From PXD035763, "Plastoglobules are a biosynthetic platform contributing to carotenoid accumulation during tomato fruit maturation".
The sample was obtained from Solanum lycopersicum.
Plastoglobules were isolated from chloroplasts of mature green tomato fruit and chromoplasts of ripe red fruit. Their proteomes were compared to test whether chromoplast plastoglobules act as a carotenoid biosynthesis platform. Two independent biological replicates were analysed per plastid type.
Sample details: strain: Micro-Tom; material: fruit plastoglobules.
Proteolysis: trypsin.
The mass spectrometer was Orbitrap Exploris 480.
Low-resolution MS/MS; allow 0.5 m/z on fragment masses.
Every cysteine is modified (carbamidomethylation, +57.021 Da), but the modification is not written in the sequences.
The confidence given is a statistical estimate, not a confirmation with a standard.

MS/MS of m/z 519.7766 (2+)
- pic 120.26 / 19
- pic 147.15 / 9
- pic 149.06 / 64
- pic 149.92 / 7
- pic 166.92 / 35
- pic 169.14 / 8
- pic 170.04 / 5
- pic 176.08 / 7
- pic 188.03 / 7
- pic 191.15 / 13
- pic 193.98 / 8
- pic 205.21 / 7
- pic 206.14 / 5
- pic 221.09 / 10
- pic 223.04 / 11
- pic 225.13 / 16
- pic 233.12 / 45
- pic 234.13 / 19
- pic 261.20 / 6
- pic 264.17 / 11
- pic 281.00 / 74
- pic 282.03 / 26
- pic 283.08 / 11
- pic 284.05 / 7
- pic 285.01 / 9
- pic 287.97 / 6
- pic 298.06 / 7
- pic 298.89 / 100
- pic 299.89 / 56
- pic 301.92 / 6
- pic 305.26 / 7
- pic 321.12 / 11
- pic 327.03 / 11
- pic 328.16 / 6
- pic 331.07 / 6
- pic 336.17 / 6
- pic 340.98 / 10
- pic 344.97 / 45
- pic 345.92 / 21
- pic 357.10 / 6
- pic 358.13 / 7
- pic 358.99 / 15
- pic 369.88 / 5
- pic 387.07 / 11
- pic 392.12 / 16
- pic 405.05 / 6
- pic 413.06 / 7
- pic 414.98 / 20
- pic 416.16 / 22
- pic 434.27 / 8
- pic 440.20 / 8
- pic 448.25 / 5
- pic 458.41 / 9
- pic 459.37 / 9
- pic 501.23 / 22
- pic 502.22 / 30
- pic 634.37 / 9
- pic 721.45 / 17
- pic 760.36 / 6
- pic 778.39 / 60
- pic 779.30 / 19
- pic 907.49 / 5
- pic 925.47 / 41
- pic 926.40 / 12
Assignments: 147.15 [y1], 234.13 [y2], 321.12 [y3], 392.12 [y4], 634.37 [y6], 721.45 [y7], 778.39 [y8], 925.47 [y9], 760.36 [y8-H2O], 907.49 [y9-H2O], 233.12 [a2], 779.30 [y8 13C], 926.40 [y9 13C]
Possible sequences:
- IFGSLEASSK [99%]
Modified residues: none | Calculated mass: 1037.5393 Da | Precursor mass error: -0.7 ppm | Intensity explained: 24% | Bond coverage: 8 of 9 | Species: Solanum lycopersicum | Neutral mass: 1037.539 Da